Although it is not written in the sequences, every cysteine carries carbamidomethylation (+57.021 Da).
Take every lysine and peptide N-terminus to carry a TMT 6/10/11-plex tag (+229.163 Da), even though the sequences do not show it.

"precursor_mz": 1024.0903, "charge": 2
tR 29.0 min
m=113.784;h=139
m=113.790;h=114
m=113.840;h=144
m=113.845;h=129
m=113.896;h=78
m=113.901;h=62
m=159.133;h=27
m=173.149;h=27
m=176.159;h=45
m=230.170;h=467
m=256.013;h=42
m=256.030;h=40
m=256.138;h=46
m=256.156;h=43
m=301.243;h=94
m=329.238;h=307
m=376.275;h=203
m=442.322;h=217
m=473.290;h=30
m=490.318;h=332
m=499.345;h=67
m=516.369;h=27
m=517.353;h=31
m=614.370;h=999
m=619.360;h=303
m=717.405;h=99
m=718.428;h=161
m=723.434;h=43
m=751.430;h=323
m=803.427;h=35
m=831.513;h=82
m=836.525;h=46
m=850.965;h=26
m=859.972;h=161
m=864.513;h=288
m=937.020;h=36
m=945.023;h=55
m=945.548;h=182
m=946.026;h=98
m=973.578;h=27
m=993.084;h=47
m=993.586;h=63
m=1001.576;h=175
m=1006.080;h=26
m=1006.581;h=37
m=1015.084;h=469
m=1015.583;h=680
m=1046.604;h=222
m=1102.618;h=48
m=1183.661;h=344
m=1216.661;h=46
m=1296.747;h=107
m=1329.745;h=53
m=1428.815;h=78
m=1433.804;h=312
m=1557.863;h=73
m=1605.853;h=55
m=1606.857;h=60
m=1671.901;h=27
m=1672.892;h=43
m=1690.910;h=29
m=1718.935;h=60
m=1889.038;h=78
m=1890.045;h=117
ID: VLGDHLHTNLVENK (0.99)
Mods: only the fixed ones; Monoisotopic mass: 2046.1628 Da; Matched intensity: 82%; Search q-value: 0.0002; Protein's organism: Oceanidesulfovibrio marinus; Observed mass: 2046.166 Da; Order not shown by the fragments: none
Fragment ions: 376.275 y1 | 490.318 y2 | 619.360 y3 | 718.428 y4 | 831.513 y5 | 945.548 y6 | 1046.604 y7 | 1183.661 y8 | 1296.747 y9 | 1433.804 y10 | 717.405 y10++ | 1605.853 y12 | 803.427 y12++ | 1718.935 y13 | 859.972 y13++ | 329.238 b1 | 442.322 b2 | 499.345 b3 | 614.370 b4 | 751.430 b5 | 864.513 b6 | 1001.576 b7 | 1102.618 b8 | 1216.661 b9 | 1329.745 b10 | 1428.815 b11 | 1557.863 b12 | 1671.901 b13 | 473.290 y2-NH3 | 850.965 y13-H2O++ | 301.243 a1 | 723.434 a5 | 973.578 a7 | 1015.084 prec-H2O++ | 1015.583 prec-NH3++ | 230.170 tag ion | 1606.857 y12 isotope | 1672.892 b13 isotope

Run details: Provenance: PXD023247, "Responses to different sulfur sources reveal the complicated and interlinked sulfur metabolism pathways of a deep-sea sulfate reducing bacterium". organism=Oceanidesulfovibrio marinus. The sample: run type: fraction series; strain: CS1; material: cells. Enzymatic digestion was performed using trypsin. Tandem mass spectra were obtained on Q Exactive Plus by means of HCD fragmentation.